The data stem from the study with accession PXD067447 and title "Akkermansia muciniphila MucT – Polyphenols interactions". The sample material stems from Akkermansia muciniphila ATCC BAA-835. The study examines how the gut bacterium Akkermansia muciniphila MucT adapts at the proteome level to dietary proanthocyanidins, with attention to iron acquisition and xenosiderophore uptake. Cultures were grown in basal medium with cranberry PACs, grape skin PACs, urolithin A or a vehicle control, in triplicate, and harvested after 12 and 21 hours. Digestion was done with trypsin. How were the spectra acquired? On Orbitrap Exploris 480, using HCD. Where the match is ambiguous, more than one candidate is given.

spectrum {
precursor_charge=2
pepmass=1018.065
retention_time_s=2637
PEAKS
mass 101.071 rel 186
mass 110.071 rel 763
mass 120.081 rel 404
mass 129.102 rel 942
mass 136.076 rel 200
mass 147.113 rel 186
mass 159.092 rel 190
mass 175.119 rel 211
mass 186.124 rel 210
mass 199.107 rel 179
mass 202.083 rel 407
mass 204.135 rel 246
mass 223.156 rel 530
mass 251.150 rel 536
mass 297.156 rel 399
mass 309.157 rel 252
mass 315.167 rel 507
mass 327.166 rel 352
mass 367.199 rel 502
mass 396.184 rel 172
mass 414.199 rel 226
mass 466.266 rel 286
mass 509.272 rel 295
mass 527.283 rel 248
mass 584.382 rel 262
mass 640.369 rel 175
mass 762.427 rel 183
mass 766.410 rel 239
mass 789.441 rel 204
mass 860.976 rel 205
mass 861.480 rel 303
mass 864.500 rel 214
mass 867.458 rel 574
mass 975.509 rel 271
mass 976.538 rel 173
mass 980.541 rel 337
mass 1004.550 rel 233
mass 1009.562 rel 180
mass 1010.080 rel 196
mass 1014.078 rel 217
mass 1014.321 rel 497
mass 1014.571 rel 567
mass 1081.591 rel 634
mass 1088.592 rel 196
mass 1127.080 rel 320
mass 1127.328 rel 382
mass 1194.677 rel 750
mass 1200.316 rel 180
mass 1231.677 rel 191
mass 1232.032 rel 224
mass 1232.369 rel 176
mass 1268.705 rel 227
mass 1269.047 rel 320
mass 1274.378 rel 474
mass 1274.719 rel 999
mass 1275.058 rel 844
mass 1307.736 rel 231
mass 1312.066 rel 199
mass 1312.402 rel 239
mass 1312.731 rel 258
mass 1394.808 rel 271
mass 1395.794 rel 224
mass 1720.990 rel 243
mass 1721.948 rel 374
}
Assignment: NSLPTQSILTITSNVVYGK (0.90)
Modified residues: none | Intensity explained: 39% | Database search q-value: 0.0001 | Organism: Akkermansia muciniphila | Order taken from the database: N1-S2, P4-I8, S13-V15
Marked peaks:
ion	m/z
y1+	147.11
y2+	204.14
y3+	367.20
y4+	466.27
y7+	766.41
y8+	867.46
y9+	980.54
y10+	1081.59
y11+	1194.68
y16++	860.98
b2+	202.08
b3+	315.17
y1-H2O+	129.10
y2-H2O+	186.12
b3-H2O+	297.16
internal-PTQ-H2O	309.16
internal-PTQ	327.17
internal-PTQS	414.20
internal-PTQSI	527.28
internal-PTQSIL	640.37
imm. Q	101.07
imm. Y	136.08
y16++ isotope	861.48